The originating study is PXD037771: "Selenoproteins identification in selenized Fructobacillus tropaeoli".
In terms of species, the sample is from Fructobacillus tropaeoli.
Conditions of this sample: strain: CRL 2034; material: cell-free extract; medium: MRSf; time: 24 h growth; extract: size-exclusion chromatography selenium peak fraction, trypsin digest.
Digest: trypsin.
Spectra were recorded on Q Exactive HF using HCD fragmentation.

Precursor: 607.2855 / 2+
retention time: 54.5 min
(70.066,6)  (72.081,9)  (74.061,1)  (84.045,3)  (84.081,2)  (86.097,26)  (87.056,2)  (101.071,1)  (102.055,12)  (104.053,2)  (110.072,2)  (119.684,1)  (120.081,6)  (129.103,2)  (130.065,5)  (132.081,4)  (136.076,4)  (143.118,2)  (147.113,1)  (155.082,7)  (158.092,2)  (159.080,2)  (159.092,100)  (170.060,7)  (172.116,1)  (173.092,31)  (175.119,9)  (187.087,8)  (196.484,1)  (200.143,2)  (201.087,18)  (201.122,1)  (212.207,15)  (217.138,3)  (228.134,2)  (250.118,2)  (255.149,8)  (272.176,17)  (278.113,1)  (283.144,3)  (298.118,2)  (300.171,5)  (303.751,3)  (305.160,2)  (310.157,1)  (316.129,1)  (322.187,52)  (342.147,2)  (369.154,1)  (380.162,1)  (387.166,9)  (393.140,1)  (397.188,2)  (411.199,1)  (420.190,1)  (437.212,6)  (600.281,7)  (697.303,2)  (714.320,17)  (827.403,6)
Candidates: {"AEWLNYDFR": "99%"}
Formula: C57H76N14O16
Theoretical neutral mass: 1212.5564 Da
Precursor mass error: +0.1 ppm
Share of listed intensity explained: 76%
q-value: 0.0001
Source protein: GTPase Der (der, A0ABM9MLR9)
Location: 46-54
Measured neutral mass: 1212.556 Da
Assigned peaks: imm. W = 159.092 | y2 = 322.187 | a2 = 173.092 | imm. L/I = 86.097 | b2 = 201.087 | y5 = 714.320 | internal WL-CO = 272.176 | imm. E = 102.055 | b3 = 387.166 | y1 = 175.119 | y4 = 600.281 | imm. F = 120.081 | y3 = 437.212 | y6 = 827.403 | internal WL = 300.171 | imm. Y = 136.076 | imm. E-H2O = 84.045 | internal LN = 228.134 | y2-NH3 = 305.160 | y1-NH3 = 158.092 | imm. N = 87.056 | internal EW-H2O = 298.118 | internal NY-CO = 250.118 | internal EW = 316.129 | y3-NH3 = 420.190 | internal NYD = 393.140 | internal NY = 278.113 | b3-H2O = 369.154